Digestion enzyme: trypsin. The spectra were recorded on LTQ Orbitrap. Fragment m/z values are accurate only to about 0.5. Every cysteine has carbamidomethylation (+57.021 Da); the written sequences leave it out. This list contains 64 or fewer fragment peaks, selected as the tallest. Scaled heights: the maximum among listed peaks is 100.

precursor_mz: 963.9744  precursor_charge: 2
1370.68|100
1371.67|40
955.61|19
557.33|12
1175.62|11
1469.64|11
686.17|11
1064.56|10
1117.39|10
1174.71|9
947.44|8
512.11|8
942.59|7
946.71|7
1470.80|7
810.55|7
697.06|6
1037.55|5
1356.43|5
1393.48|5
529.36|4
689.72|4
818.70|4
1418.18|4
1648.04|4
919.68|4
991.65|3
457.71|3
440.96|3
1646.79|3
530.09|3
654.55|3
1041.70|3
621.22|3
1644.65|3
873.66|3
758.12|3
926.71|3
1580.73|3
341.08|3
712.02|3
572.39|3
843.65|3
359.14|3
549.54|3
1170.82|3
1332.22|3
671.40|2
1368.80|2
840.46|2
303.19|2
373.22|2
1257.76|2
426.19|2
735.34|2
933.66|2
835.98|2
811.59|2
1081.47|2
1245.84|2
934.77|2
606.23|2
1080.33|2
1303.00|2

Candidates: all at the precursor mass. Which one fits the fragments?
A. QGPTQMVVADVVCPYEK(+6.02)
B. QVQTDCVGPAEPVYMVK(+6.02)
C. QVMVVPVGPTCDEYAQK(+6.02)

(C)
b and y ions with a match: 2 for A, 4 for B and 12 for C.

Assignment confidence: very strong
Marked peaks:
1370.68: y12
1371.67: y12 iso1
557.33: b5
1469.64: y13
686.17: y12(2+)
1117.39: y9
1174.71: y10
1470.80: y13 iso1
810.55: b8
529.36: a5
991.65: b10-17
1646.79: b15
654.55: b6
341.08: b3-18
359.14: b3
811.59: b8 iso1